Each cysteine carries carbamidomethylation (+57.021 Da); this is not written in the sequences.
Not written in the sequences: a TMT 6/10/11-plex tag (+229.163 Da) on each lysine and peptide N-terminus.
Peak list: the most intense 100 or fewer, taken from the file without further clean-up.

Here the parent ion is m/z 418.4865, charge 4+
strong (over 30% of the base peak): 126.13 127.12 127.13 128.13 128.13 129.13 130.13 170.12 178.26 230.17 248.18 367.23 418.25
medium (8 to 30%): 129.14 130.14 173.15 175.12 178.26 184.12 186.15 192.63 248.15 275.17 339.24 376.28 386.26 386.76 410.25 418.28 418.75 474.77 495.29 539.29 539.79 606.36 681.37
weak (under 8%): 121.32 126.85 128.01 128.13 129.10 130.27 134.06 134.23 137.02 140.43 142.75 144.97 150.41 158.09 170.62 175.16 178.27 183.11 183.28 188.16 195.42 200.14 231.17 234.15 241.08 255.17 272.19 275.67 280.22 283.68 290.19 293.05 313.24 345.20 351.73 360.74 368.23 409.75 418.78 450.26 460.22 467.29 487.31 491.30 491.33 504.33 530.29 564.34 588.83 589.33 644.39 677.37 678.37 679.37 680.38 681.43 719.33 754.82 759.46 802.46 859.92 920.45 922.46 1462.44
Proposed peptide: HQVEEGTKER
Estimated probability: 99%
Mods: only the fixed ones | Chemical formula: C65[13C]8H121N19[15N]2O23 | Monoisotopic mass: 1669.9153 Da | Explained intensity: 57% | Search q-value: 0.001 | Observed mass: 1669.917 Da | Residues whose order the peaks leave open: G6-E9
Marked peaks: 126.13: reporter | 127.12: reporter | 127.13: reporter | 128.13: reporter | 128.13: reporter | 128.13: reporter | 129.13: reporter | 129.14: reporter | 130.13: reporter | 130.14: reporter | 158.09: y1-17 | 175.12: y1 | 184.12: b1(2+) | 230.17: whole tag | 231.17: whole tag iso1 | 248.15: b2(2+) | 339.24: a1 | 367.23: b1 | 368.23: b1 iso1 | 410.25: y5(2+) | 467.29: a2 | 474.77: y6(2+) | 495.29: b2 | 530.29: y7-18(2+) | 539.29: y7(2+) | 539.79: y7(2+) iso1 | 588.83: y8(2+) | 644.39: y3-17 | 802.46: y5-17

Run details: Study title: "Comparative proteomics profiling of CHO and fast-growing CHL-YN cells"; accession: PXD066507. The sample was prepared from Cricetulus griseus. Sample conditions: tmt channels: CHO-K1-IgG cells, CHL-YN-IgG cells, lung tissue (triplicates); fraction: 12. The protease here was trypsin. MS instrument: Orbitrap Fusion Lumos | fragmentation: HCD.